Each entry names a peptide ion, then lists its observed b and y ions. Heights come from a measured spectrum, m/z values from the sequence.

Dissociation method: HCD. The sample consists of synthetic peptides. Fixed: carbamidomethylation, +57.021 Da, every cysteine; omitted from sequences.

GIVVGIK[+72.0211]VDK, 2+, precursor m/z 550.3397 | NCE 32
```text
147.113;53.47 (y1)
171.113;89.94 (b2)
270.181;57.37 (b3)
337.708;2.34 (y5(2+))
361.208;15.64 (y3)
366.219;1.68 (y6(2+))
369.250;5.36 (b4)
426.271;1.18 (b5)
465.287;0.93 (y8(2+))
539.355;1.34 (b6)
561.324;15.21 (y4)
731.430;100.00 (y6)
830.498;78.52 (y7)
838.540;2.11 (b8)
929.567;36.65 (y8)
```

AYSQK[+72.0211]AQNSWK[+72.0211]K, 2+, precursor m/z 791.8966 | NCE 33
```text
147.113;34.16 (y1)
235.108;48.68 (b2)
322.140;8.78 (b3)
347.229;58.69 (y2)
533.308;21.48 (y3)
567.301;4.80 (y8(2+))
620.340;26.68 (y4)
650.314;12.68 (b5)
734.383;39.77 (y5)
862.442;35.52 (y6)
933.479;100.00 (y7)
1133.595;70.85 (y8)
1261.654;9.53 (y9)
1348.686;30.13 (y10)
```

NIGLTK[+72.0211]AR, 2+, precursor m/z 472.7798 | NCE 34
```text
175.119;8.09 (y1)
228.134;15.08 (b2)
246.156;2.84 (y2)
274.164;0.44 (y4(2+))
285.156;4.42 (b3)
350.205;0.44 (b6(2+))
446.272;4.71 (y3)
499.287;0.41 (b5)
547.320;15.82 (y4)
660.404;8.44 (y5)
699.404;2.33 (b6)
717.425;100.00 (y6)
830.509;1.18 (y7)
```

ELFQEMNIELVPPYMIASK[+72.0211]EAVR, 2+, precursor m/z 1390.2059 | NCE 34
```text
175.119;4.61 (y1)
243.134;3.77 (b2)
345.224;3.01 (y3)
518.261;3.56 (b4)
647.304;4.40 (b5)
761.415;2.09 (y6)
1005.471;3.85 (b8)
1433.746;100.00 (y12)
1532.814;8.85 (y13)
1645.898;7.52 (y14)
1774.941;8.02 (y15)
1888.025;2.86 (y16)
```

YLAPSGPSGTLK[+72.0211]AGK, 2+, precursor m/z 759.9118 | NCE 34
```text
147.113;15.25 (y1)
204.134;15.91 (y2)
275.171;32.50 (y3)
277.155;83.94 (b2)
348.192;11.11 (b3)
465.766;13.48 (y9(2+))
475.287;18.71 (y4)
494.277;9.12 (y10(2+))
537.793;2.82 (y11(2+))
586.320;100.00 (y12(2+))
588.372;12.79 (y5)
589.298;2.60 (b6)
621.838;29.37 (y13(2+))
678.380;1.83 (y14(2+))
689.419;7.17 (y6)
746.441;23.01 (y7)
833.473;11.90 (y8)
930.525;52.93 (y9)
987.547;59.67 (y10)
1074.579;67.29 (y11)
1171.632;78.76 (y12)
1242.669;22.56 (y13)
```